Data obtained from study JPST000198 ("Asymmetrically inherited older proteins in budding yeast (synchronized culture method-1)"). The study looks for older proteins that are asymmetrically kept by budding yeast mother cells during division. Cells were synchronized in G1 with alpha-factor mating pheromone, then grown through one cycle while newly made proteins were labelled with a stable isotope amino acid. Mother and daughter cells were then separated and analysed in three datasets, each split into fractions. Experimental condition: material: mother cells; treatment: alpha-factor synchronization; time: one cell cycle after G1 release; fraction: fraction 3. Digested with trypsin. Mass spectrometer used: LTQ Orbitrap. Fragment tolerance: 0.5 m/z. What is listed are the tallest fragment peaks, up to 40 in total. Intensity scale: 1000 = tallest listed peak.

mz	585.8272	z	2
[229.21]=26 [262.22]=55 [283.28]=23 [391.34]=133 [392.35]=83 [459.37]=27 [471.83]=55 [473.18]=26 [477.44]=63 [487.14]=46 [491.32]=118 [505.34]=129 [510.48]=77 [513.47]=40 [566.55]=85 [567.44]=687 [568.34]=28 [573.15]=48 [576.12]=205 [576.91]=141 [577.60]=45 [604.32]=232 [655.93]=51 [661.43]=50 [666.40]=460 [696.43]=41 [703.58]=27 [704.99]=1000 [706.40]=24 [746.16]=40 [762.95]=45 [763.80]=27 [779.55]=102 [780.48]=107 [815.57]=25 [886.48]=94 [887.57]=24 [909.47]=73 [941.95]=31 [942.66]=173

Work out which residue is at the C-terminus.
R, that is, arginine.

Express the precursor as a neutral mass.
Neutral mass: 1169.640 Da; formula: (m/z − 1.00728) × 2.

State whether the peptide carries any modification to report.
Yes. To be listed: a heavy SILAC label on R10.

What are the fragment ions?
y4 at 510.48, y5 +G at 567.44, y6 +V at 666.40, y7 +I at 779.55, y8 +Y at 942.66, y8++ at 471.83, b2 +ID at 229.21, b4 +YI at 505.34, b5 +V at 604.32, b6 +G at 661.43, a4 at 477.44, y5 13C at 568.34

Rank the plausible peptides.
IDYIVGLESR[Label:13C(6)] (prob. 0.99)

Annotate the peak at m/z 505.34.
mz=505.34; ion=b4; description=the first 4 residues (IDYI), charge 1+

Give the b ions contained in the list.
b2, b4, b5 and b6.

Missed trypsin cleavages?
No, none.